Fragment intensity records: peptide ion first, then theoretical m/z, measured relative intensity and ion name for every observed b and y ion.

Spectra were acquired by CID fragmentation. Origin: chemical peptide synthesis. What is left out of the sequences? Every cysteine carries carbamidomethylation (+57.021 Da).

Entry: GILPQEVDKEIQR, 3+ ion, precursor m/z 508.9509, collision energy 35
	152.09	1 [y2^2]
	171.11	40 [b2]
	175.12	1 [y1]
	284.20	82 [b3]
	303.18	3 [y2]
	337.20	2 [y5^2]
	381.25	1 [b4]
	394.72	2 [y6^2]
	416.26	6 [y3]
	444.25	2 [y7^2]
	545.30	2 [y4]
	555.30	8 [b10^2]
	572.80	6 [y9^2]
	611.84	4 [b11^2]
	621.33	1000 [y10^2]
	638.35	1 [b6]
	673.40	1 [y5]
	677.87	324 [y11^2]
	734.41	1 [y12^2]
	737.42	1 [b7]
	788.43	2 [y6]
	852.45	1 [b8]
	887.49	1 [y7]
	980.54	1 [b9]
	1109.58	1 [b10]
	1144.60	1 [y9]

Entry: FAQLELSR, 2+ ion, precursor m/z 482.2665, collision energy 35
	175.12	58 [y1]
	219.11	283 [b2]
	252.64	6 [y4^2]
	262.15	314 [y2]
	309.18	3 [y5^2]
	347.17	425 [b3]
	375.24	380 [y3]
	460.26	221 [b4]
	504.28	721 [y4]
	589.30	159 [b5]
	617.36	1000 [y5]
	702.38	126 [b6]
	745.42	721 [y6]
	789.41	44 [b7]
	816.46	106 [y7]

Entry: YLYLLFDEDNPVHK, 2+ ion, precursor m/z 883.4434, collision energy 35
	277.15	98 [b2]
	284.17	35 [y2]
	383.24	8 [y3]
	419.71	1 [y7^2]
	440.22	224 [b3]
	477.22	2 [y8^2]
	480.29	158 [y4]
	550.75	18 [y9^2]
	553.30	165 [b4]
	594.34	163 [y5]
	607.30	51 [y10^2]
	663.84	52 [y11^2]
	666.39	148 [b5]
	709.36	112 [y6]
	745.37	354 [y12^2]
	813.45	111 [b6]
	838.41	221 [y7]
	928.48	70 [b7]
	953.43	466 [y8]
	1057.52	37 [b8]
	1100.50	1000 [y9]
	1172.55	86 [b9]
	1213.58	483 [y10]
	1286.59	78 [b10]
	1326.67	157 [y11]
	1383.65	6 [b11]
	1482.72	42 [b12]
	1489.73	62 [y12]
	1602.82	3 [y13]
	1619.77	110 [b13]